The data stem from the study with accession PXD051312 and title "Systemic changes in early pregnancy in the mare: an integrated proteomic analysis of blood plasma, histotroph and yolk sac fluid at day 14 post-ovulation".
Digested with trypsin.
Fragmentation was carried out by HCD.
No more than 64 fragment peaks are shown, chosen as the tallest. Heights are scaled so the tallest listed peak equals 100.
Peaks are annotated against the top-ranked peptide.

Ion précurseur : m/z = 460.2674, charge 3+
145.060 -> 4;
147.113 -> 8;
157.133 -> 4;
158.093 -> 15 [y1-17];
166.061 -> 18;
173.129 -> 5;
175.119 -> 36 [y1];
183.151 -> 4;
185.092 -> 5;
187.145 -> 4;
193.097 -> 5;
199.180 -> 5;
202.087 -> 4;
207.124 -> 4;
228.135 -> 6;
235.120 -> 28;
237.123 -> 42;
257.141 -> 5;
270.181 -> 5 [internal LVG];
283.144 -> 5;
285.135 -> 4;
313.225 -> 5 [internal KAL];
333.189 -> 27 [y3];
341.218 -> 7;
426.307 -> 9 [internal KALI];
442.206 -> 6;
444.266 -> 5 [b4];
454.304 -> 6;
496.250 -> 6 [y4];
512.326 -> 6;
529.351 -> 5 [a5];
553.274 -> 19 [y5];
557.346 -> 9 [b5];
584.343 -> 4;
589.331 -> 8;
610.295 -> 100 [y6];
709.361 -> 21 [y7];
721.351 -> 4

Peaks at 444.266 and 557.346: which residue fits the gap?
It works out to 113.080, which fits leucine or isoleucine (L/I) (residue mass 113.084).

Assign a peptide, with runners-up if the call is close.
#1 MKALILVGGYGTR	0.99